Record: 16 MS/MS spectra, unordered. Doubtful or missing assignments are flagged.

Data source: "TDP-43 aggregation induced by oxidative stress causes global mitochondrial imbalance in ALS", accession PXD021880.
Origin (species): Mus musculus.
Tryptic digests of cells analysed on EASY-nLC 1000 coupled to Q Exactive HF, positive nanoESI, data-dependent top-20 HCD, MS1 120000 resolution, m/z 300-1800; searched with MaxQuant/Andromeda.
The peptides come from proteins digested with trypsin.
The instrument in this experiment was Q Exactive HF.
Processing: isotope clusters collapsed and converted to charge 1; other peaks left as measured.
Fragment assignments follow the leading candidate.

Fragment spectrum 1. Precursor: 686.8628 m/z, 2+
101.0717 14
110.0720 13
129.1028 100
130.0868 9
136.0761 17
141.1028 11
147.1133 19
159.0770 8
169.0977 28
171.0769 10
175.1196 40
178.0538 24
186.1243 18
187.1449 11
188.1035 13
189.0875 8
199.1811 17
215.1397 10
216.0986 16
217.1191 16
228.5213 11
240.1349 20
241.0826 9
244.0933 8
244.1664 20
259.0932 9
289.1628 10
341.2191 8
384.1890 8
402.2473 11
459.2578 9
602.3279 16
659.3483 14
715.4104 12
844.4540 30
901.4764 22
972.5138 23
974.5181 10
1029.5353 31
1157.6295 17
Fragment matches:
101.0717  imm(Q)
175.1196  y1
188.1035  a2
216.0986  b2
289.1628  y2
384.1890  b3-NH3
402.2473  y3
602.3279  y5
715.4104  y6
844.4540  y7
972.5138  y8
1157.6295  y9
Candidate peptides:
* NTK(cam)QEIAEINR (prob. 70%)
* something else (prob. 30%)

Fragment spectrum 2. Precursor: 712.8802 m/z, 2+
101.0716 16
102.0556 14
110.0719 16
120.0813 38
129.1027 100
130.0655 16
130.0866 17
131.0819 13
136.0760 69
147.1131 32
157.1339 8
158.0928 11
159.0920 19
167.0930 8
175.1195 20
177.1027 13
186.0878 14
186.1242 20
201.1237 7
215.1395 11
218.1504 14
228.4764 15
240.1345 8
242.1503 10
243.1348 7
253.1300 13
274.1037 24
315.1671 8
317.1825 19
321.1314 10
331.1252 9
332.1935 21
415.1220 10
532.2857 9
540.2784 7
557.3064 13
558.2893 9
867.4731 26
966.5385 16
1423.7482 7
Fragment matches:
101.0716  imm(Q)
120.0813  imm(F)
129.1027  y1-H2O
130.0866  y1-NH3
131.0819  a1
147.1131  y1
201.1237  y2-NH3
218.1504  y2
274.1037  b2
315.1671  y3-NH3
331.1252  b3
332.1935  y3
540.2784  b5-H2O
558.2893  b5
867.4731  y7
966.5385  y8
Candidate peptides:
* (cam)-TDGKVFQFLNAK (prob. 40%)
* TD(cam)GKVFQFLNAK (prob. 35%)
* something else (prob. 25%)
Same sequence; the site is what is uncertain.

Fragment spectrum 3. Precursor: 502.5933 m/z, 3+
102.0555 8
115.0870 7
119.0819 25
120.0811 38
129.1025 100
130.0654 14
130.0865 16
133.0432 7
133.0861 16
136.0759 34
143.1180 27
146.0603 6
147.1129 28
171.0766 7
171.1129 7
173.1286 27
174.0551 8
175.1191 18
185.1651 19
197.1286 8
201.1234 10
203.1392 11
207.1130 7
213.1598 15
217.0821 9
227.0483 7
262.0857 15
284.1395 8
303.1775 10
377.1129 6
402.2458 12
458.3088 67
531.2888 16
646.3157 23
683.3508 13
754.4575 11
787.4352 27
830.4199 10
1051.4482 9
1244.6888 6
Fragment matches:
102.0555  imm(E)
129.1025  y1-H2O
130.0865  y1-NH3
133.0432  imm(C(cam))
147.1129  y1
262.0857  b2
787.4352  y6
1244.6888  y10
Candidate peptides:
* TC(cam)TDIKPEW(ox)LVK (prob. 30%)
* TC(cam)TDIKP(ox)EWLVK (prob. 10%)
* something else (prob. 60%)
Same sequence; the site is what is uncertain.

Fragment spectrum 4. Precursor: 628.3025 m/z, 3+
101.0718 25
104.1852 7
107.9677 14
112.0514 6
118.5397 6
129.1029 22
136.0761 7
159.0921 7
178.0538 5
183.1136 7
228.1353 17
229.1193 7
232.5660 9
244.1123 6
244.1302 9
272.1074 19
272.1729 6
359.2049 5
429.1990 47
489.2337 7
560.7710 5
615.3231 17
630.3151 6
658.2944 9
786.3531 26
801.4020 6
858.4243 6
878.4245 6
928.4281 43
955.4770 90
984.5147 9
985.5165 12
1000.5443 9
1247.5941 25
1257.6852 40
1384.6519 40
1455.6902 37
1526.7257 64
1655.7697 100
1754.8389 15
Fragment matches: -
Candidate peptides: no reliable match

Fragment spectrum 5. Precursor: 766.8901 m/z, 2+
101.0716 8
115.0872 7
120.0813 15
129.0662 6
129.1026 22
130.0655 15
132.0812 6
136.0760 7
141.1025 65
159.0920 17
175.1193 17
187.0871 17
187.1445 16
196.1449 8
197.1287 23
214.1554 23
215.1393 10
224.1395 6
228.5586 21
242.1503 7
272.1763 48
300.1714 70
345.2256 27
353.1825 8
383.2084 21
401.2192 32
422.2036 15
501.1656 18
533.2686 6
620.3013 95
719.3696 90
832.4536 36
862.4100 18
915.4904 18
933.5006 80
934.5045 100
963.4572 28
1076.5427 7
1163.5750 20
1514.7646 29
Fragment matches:
101.0716  a1
175.1193  y1
214.1554  a2
224.1395  b2-H2O
242.1503  b2
345.2256  y3
353.1825  b3-NH3
862.4100  y7
963.4572  y8
1076.5427  y9
1163.5750  y10
Candidate peptides:
* QIQSLTC(cam)E(me)VDGLR (prob. 45%)
* QIQSLTC(cam)EVD(me)GLR (prob. 40%)
Same sequence; the site is what is uncertain.
Source protein: Peripherin (Prph, P15331)

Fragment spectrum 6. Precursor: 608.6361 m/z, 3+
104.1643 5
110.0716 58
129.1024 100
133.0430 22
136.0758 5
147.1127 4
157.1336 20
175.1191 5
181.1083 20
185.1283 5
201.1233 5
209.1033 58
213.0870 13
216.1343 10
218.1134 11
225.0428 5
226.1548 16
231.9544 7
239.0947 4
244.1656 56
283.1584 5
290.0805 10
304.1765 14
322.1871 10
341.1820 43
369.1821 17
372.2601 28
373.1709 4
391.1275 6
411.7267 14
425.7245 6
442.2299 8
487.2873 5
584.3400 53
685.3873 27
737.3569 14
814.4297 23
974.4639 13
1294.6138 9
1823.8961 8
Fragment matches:
110.0716  imm(H)
129.1024  y1-H2O
133.0430  imm(C(cam))
147.1127  y1
157.1336  internal AL-CO
181.1083  a2
185.1283  internal AL
209.1033  b2
213.0870  internal PD
226.1548  y2-H2O
244.1656  y2
283.1584  b5²⁺
290.0805  internal C(cam)E
304.1765  b3-H2O
322.1871  b3
341.1820  internal PDK
369.1821  b7²⁺
372.2601  y3
391.1275  internal C(cam)ET
425.7245  b8²⁺
442.2299  internal TPDK
487.2873  y4
584.3400  y5
685.3873  y6
737.3569  b7
814.4297  y7
974.4639  y8
1823.8961  precursor
Candidate peptides:
* HALKN(deam)GDIC(cam)ETPDKPK (prob. 95%)
Formula: C77H126N22O27S
Theoretical neutral mass: 1822.8883 Da

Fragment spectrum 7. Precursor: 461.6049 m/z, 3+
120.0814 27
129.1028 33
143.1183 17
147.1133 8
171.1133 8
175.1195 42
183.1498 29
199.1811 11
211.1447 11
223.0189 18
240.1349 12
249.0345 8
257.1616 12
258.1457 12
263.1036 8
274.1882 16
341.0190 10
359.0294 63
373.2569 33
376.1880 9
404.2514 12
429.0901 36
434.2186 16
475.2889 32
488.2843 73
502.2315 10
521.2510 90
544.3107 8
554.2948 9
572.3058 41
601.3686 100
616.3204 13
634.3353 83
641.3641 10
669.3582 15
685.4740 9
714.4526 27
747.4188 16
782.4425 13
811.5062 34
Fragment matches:
175.1195  y1
240.1349  internal TGV-H2O
257.1616  y2-NH3
258.1457  internal TGV
274.1882  y2
373.2569  y3
488.2843  y4
544.3107  a6
554.2948  b6-H2O
572.3058  b6
601.3686  y5
641.3641  a7
669.3582  b7
714.4526  y6
782.4425  b8
811.5062  y7
Candidate peptides:
* N(deam)KTGVAPIIDVVR (prob. 95%)
Formula: C61H107N17O19
Theoretical neutral mass: 1381.7929 Da
Source protein: Large ribosomal subunit protein uL15 (Rpl27a, P14115)

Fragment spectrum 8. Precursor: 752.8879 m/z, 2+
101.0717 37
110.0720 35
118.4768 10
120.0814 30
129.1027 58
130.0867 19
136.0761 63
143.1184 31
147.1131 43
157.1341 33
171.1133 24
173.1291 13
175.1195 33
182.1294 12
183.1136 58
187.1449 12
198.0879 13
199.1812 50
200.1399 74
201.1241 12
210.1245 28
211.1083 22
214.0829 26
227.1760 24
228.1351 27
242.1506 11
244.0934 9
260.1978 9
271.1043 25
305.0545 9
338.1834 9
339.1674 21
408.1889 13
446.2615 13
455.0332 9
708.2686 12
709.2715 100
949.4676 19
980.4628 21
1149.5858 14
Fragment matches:
101.0717  a1
129.1027  y1-H2O
130.0867  y1-NH3
147.1131  y1
200.1399  a2
210.1245  b2-H2O
211.1083  b2-NH3
228.1351  b2
260.1978  y2
338.1834  b3-H2O
339.1674  b3-NH3
446.2615  y4
949.4676  y8
1149.5858  y10
Candidate peptides:
* QVQSLTC(cam)E(me)VDALK (prob. 85%)
* something else (prob. 15%)
Formula: C63H109N17O23S
Theoretical neutral mass: 1503.7603 Da
Source protein: Vimentin (Vim, P20152)

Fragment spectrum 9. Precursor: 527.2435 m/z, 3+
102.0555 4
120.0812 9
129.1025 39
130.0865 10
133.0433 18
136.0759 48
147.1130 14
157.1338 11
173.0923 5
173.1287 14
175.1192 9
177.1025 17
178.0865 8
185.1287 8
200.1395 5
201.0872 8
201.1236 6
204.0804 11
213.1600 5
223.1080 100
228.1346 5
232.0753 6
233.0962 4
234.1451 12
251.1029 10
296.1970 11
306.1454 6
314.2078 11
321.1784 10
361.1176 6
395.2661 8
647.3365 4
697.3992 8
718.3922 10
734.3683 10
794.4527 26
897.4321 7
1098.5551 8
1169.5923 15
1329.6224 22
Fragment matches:
102.0555  imm(E)
133.0433  imm(C(cam))
136.0759  imm(Y)
223.1080  a2
233.0962  b2-H2O
251.1029  b2
361.1176  internal C(cam)AE
1098.5551  y10
1169.5923  y11
1329.6224  y12
Candidate peptides:
* SYC(cam)AEIAHNVSSKN (prob. 40%)
* SYSRSNGTGSSYWK (prob. 5%)
* something else (prob. 55%)
More than one sequence is compatible with the scan.

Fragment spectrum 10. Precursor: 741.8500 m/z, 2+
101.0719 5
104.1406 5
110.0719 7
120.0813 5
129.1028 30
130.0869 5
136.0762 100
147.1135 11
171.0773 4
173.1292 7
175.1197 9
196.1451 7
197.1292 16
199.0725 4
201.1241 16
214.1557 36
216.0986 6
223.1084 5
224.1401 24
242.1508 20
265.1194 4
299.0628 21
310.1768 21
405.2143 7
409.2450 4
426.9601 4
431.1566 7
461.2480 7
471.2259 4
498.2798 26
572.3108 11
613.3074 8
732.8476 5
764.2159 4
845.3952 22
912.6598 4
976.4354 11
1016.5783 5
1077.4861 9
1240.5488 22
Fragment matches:
101.0719  a1
110.0719  imm(H)
136.0762  imm(Y)
175.1197  y1
214.1557  a2
224.1401  b2-H2O
242.1508  b2
265.1194  internal YT
405.2143  b3
498.2798  y4
613.3074  y5
845.3952  y7
976.4354  y8
1077.4861  y9
1240.5488  y10
Candidate peptides:
* QLYTMTMDVHSR via the M+1 peak (prob. 99%)
Formula: C62H100N18O20S2
Theoretical neutral mass: 1480.6803 Da
Source protein: RNA cytidine acetyltransferase (Nat10, Q8K224)

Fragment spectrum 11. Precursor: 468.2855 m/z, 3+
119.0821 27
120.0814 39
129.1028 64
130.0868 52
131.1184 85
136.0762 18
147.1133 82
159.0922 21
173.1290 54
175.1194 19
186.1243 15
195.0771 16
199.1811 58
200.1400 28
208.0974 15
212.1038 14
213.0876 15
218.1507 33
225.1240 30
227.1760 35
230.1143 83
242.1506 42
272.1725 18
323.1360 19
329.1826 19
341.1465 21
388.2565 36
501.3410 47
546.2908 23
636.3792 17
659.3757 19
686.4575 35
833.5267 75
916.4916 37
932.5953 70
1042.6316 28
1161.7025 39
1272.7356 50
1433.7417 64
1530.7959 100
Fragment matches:
120.0814  imm(F)
129.1028  y1-H2O
130.0868  y1-NH3
147.1133  y1
200.1400  y2-H2O
212.1038  internal QT-H2O
218.1507  y2
225.1240  b2-NH3
230.1143  internal QT
242.1506  b2
329.1826  internal TQV
388.2565  y4
501.3410  y5
636.3792  y11-H2O²⁺
686.4575  y6
833.5267  y7
932.5953  y8
1161.7025  y10
1272.7356  y11-NH3
Candidate peptides:
* LQTQVFK(cam)LGLAK (prob. 90%)
Formula: C65H111N17O17
Theoretical neutral mass: 1401.8344 Da
Source protein: Small ribosomal subunit protein uS4 (Rps9, Q6ZWN5)

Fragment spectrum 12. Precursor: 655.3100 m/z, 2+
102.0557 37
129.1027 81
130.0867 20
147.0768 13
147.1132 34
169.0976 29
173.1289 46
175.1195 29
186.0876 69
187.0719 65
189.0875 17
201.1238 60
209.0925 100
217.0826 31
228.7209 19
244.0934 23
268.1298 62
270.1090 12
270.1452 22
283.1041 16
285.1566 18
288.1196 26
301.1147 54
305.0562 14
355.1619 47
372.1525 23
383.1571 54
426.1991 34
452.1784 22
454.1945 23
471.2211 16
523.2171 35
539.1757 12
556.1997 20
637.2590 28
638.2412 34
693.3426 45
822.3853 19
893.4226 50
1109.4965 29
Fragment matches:
102.0557  imm(E)
129.1027  y1-H2O
130.0867  y1-NH3
147.1132  y1
173.1289  a2
201.1238  b2
270.1090  internal SEA-H2O
270.1452  b3-H2O
288.1196  internal SEA
693.3426  y7
822.3853  y8
893.4226  y9
1109.4965  y11
Candidate peptides:
* LSSEAESGSSEVK (prob. 90%)
Formula: C52H88N14O25
Theoretical neutral mass: 1308.6045 Da
Source protein: Small ribosomal subunit protein mS22 (Mrps22, Q9CXW2)
Termini: one end was not made by the enzyme

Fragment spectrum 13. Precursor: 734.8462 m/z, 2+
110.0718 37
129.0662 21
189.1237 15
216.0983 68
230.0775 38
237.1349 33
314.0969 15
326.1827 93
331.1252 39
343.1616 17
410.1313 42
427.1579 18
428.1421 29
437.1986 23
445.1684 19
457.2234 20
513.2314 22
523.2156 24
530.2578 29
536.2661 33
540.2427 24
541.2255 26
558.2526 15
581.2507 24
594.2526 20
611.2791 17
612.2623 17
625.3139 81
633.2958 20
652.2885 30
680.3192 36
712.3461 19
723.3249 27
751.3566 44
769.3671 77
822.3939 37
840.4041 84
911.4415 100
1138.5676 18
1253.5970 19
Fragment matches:
110.0718  imm(H)
129.0662  internal AG
189.1237  y2
216.0983  b2
230.0775  internal ND
237.1349  internal HV
314.0969  b3-NH3
326.1827  y3
331.1252  b3
343.1616  internal DGGL
427.1579  b5-H2O
428.1421  b5-NH3
437.1986  internal PAMH
445.1684  b5
457.2234  y4
530.2578  a6
536.2661  internal PAMHV
540.2427  b6-H2O
541.2255  b6-NH3
558.2526  b6
611.2791  b7-H2O
612.2623  b7-NH3
625.3139  y6
712.3461  y7
751.3566  y8-H2O
769.3671  y8
822.3939  y9-H2O
840.4041  y9
911.4415  y10
1138.5676  y13
1253.5970  y14
Candidate peptides:
* TNDGGLAAGSPAMHVA (prob. 99%)
Formula: C60H97N19O22S
Theoretical neutral mass: 1467.6776 Da
Source protein: A-kinase anchor protein 8 (Akap8, Q9DBR0)
Termini: one end was not made by the enzyme

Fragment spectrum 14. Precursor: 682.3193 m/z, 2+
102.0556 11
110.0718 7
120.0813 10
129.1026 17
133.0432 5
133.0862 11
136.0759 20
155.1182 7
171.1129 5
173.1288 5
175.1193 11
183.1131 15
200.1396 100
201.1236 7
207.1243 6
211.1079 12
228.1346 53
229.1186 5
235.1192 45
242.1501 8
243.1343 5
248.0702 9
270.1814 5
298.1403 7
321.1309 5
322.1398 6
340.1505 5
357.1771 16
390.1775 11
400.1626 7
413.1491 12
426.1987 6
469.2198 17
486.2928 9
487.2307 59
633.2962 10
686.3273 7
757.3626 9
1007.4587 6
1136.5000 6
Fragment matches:
102.0556  imm(E)
110.0718  imm(H)
120.0813  imm(F)
136.0759  imm(Y)
200.1396  a2
207.1243  internal PH-CO
211.1079  b2-NH3
228.1346  b2
235.1192  internal PH
243.1343  internal LE
322.1398  internal SYA
340.1505  b3-NH3
357.1771  b3
390.1775  y3
426.1987  b4-H2O
469.2198  y4-H2O
487.2307  y4
686.3273  y6
757.3626  y7
1007.4587  y9
1136.5000  y10
Candidate peptides:
* NLESYAAQPHSF (prob. 99%)
Formula: C61H86N16O20
Theoretical neutral mass: 1362.6204 Da
Source protein: Suppressor of SWI4 1 homolog (Ppan, Q91YU8)
Termini: one end was not made by the enzyme

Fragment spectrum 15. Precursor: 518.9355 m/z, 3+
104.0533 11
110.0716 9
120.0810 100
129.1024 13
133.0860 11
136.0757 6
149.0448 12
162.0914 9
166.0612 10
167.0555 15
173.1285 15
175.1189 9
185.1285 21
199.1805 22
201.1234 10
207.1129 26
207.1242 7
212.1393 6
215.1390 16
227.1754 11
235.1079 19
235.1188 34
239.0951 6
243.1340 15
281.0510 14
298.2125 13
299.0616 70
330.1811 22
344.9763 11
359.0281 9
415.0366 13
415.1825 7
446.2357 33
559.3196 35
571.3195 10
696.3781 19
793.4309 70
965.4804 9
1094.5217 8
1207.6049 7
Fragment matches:
110.0716  imm(H)
120.0810  imm(F)
173.1285  internal SI-CO
175.1189  y1
199.1805  internal IL-CO
201.1234  internal SI
207.1129  a2
207.1242  internal PH-CO
215.1390  internal LE-CO
227.1754  internal IL
235.1079  b2
235.1188  internal PH
243.1340  internal LE
330.1811  b3-H2O
415.1825  internal LEGD
446.2357  y4
559.3196  y5
696.3781  y6
793.4309  y7
965.4804  y9
1094.5217  y10
1207.6049  y11
Candidate peptides:
* FSILEGDPHISSPR (prob. 99%)
Formula: C69H107N19O22
Theoretical neutral mass: 1553.7838 Da
Termini: one end was not made by the enzyme

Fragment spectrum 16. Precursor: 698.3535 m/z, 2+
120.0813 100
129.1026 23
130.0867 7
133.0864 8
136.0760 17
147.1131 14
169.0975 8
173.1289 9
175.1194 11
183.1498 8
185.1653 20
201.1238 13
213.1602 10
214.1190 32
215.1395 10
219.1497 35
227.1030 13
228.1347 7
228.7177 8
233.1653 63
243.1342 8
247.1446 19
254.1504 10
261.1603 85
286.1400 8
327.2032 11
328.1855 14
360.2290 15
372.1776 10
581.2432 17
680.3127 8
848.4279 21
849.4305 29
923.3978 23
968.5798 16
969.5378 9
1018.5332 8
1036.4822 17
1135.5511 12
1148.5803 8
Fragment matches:
120.0813  imm(F)
129.1026  y1-H2O
130.0867  y1-NH3
147.1131  y1
185.1653  internal VI-CO
213.1602  internal VI
219.1497  internal FV-CO
228.1347  internal IN
233.1653  a2
247.1446  internal FV
261.1603  b2
327.2032  internal VIN
360.2290  b3
581.2432  y4
680.3127  y5
923.3978  y7
1036.4822  y8
1135.5511  y9
Candidate peptides:
* LFVINEVC(pam)EMK (prob. 70%)
* something else (prob. 30%)